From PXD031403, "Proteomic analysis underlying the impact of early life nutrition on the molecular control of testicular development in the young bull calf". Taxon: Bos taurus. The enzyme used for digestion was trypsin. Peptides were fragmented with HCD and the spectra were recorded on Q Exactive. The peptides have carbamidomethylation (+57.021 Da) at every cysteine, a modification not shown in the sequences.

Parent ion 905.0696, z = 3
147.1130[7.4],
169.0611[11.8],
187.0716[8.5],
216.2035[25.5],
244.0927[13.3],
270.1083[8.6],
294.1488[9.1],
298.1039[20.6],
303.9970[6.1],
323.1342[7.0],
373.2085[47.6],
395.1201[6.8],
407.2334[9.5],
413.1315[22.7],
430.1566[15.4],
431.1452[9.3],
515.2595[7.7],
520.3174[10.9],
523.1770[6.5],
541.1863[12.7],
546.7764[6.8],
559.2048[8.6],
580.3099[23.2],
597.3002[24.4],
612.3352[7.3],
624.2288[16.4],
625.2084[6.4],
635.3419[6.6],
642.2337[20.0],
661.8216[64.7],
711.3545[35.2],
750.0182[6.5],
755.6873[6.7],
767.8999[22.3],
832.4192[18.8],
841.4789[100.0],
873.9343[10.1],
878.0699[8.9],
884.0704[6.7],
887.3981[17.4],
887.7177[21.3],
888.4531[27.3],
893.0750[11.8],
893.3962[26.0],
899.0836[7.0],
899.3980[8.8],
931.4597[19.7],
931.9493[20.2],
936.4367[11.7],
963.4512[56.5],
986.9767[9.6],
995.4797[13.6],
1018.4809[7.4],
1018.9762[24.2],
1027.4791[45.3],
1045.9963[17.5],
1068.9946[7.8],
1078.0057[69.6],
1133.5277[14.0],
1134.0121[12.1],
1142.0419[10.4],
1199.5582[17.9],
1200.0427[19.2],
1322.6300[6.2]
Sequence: EGEDQTQDM[Oxidation]ELVETRPSGDGTFQK
Conf.: confident, 99%
Mods: oxidation on M9 | Formula: C110H173N31O47S | Calculated monoisotopic mass: 2712.1821 Da | Cleavages seen: 15 of 23 | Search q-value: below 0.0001 | Observed mass: 2712.187 Da
Peak identities: y1 at 147.1130 | b2-H2O at 169.0611 | b2 at 187.0716 | int. DQ at 244.0927 | b3-H2O at 298.1039 | b4-H2O at 413.1315 | int. GEDQ at 430.1566 | b4 at 431.1452 | b5-H2O at 541.1863 | y10++ at 546.7764 | b5 at 559.2048 | y5 at 580.3099 | y11++ at 597.3002 | b6-H2O at 642.2337 | y12++ at 661.8216 | y13++ at 711.3545 | y14++ at 767.8999 | y15++ at 832.4192 | prec-NH3+++ at 899.3980 | y9 at 936.4367 | y17++ at 963.4512 | y18-CH4SO++ at 995.4797 | y18-H2O++ at 1018.4809 | y18-NH3++ at 1018.9762 | y18++ at 1027.4791 | y19-H2O++ at 1068.9946 | y19++ at 1078.0057 | y20-NH3++ at 1133.5277 | y20++ at 1142.0419 | y21++ at 1199.5582 | y12 at 1322.6300